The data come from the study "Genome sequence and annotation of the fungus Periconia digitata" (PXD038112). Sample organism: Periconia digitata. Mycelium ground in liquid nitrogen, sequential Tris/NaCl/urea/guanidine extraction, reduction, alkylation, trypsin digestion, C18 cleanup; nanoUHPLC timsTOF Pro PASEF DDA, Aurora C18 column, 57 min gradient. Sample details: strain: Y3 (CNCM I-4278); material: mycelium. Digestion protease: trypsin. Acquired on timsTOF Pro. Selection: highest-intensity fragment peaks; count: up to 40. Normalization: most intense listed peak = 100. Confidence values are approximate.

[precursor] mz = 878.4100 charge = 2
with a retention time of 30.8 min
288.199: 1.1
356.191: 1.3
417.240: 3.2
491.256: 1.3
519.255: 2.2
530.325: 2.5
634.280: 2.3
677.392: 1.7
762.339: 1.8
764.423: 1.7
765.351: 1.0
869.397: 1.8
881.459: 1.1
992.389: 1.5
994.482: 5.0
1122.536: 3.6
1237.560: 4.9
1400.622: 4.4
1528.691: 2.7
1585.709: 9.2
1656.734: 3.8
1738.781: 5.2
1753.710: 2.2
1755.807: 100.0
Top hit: VAGQYDQDDSFIELR
Assignment confidence: 0.99
Not ruled out: none in contention
Mods: none
Chemical formula: C76H114N20O28
Calculated mass: 1754.8111 Da
Precursor error: -3.2 ppm
Explained intensity: 94%
Cleavages seen: 12 of 14
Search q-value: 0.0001
Protein: Glucose-6-phosphate 1-dehydrogenase (PDIGIT_LOCUS6384, A0A9W4UBU6)
Residues: 100-114
Organism: Periconia digitata
Neutral mass: 1754.805 Da
Order not fixed by the main ion series: L14-R15
Annotated peaks:
y2 288.199
b4 356.191
y3 417.240
a5 491.256
b5 519.255
y4 530.325
b6 634.280
y5 677.392
b7 762.339
y6 764.423
precursor-H2O²⁺ 869.397
b9 992.389
y8 994.482
y9 1122.536
y10 1237.560
y11 1400.622
y12 1528.691
y13 1585.709
y14 1656.734
precursor 1755.807